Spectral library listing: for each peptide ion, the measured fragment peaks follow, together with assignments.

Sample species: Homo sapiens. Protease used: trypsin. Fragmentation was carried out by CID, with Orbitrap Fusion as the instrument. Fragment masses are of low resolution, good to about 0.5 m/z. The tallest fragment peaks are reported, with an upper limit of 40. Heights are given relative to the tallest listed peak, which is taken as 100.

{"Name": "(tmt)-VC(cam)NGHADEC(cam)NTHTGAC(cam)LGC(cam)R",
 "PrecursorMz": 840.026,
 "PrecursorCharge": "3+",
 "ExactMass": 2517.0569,
 "mz": [1181.65,1172.25,1132.62,1112.59,1063.92,1031.51,983.39,927.21,895.52,894.37,833.93,828.47,826.90,824.27,823.24,822.13,819.26,812.87,809.56,807.46,803.50,798.87,797.29,794.40,793.24,789.99,785.70,768.31,759.14,750.05,744.31,735.28,722.35,693.64,665.21,556.67,507.05,492.25,434.50,392.00],
 "abundance": [34.6,30.9,35.6,33.4,42.4,59.3,100.0,34.5,37.5,91.0,90.0,70.8,28.9,30.7,28.5,43.1,58.3,60.7,43.8,43.1,36.9,41.2,37.4,32.7,90.1,35.1,38.0,73.7,55.5,39.0,35.3,38.6,30.1,35.5,45.2,29.8,35.7,32.5,29.0,33.5],
 "ann": ["","","","","b(17)(2+)","y(9)","b(7)","b(15)(2+)","y(8)+i","y(8)","precursor-18(3+)","","","","","","","b(12)(2+)","","","","","b(5)","y(7)+i","y(7)","","","y(13)(2+)","","","b(11)(2+)","","","b(10)(2+)","y(5)","b(8)(2+)","","b(7)(2+)","b(6)(2+)","y(3)"]}
Match probability: 0.99

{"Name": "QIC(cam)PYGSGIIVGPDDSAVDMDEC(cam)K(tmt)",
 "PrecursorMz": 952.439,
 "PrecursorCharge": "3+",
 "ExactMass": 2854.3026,
 "mz": [1246.64,1245.55,1240.64,1227.76,1190.56,1189.61,1188.58,1171.50,1170.52,1132.10,1125.52,1097.61,1090.51,1089.46,1038.71,1027.37,1026.42,977.45,976.45,941.57,940.62,931.21,916.41,915.63,911.36,884.12,865.87,835.36,834.44,827.78,825.45,806.52,805.68,780.27,763.14,757.21,665.32,563.34,536.28,376.25],
 "abundance": [5.3,5.4,4.0,5.0,4.8,34.0,47.8,5.6,6.6,4.8,4.6,4.7,10.7,15.3,4.1,6.9,12.3,8.2,15.2,4.4,23.8,3.9,4.3,6.8,3.8,30.7,3.8,9.7,100.0,5.0,7.2,4.1,8.1,9.2,3.9,4.2,4.8,3.9,8.0,4.3],
 "ann": ["b(12)+i","b(12)","b(23)(2+)","y(21)(2+)","","b(11)+i","b(11)","","","","y(7)","y(19)(2+)","b(10)+i","b(10)","","y(6)+i","y(6)","b(9)+i","b(9)","","y(15)(2+)","","","b(18)(2+)","y(5)","y(14)(2+)","b(17)(2+)","","y(13)(2+)","","y(13)-18(2+)","","y(12)(2+)","y(4)","","y(11)(2+)","y(3)","y(7)(2+)","y(2)","y(1)"]}
Match probability: 0.99